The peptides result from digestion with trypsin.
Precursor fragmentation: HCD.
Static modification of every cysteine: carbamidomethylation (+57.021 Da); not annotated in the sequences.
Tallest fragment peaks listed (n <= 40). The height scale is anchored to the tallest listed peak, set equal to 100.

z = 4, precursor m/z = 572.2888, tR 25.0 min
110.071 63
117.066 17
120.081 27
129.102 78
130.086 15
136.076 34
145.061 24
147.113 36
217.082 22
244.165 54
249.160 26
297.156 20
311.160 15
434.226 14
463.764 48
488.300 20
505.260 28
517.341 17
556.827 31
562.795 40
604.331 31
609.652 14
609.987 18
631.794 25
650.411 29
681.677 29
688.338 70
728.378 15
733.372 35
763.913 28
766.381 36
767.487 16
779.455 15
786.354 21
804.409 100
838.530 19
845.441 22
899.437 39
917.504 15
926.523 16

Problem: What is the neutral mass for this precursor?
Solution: With 1.00728 as the proton mass, (m/z − 1.00728) × 4 = 2285.126 Da.

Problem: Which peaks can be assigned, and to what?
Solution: y1 +K = 147.11, y4 +LTR = 517.34, y6 +LH = 767.49, y7 +A = 838.53, y8^2+ +H = 488.30, y9^2+ +H = 556.83, y13^2+ = 763.91, y14^2+ +Y = 845.44, y15^3+ +H = 609.65, y17^3+ +TD = 681.68, b2 +SG = 145.06, y1-H2O = 129.10, y1-NH3 = 130.09, a2 = 117.07, immonium H = 110.07, immonium Y = 136.08, y15^3+ 13C = 609.99

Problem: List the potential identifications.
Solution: SGVTDHYALDDHHALHLTRK
P(correct): 0.99
Lower-ranked matches: nothing close

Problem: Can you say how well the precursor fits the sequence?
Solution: Against the calculated m/z of 572.2898, the error is -1.8 ppm.

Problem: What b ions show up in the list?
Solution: b2.

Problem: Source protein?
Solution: Methylcrotonoyl-CoA carboxylase beta chain, mitochondrial (Mccc2, Q3ULD5, Mus musculus), residues 270 to 289.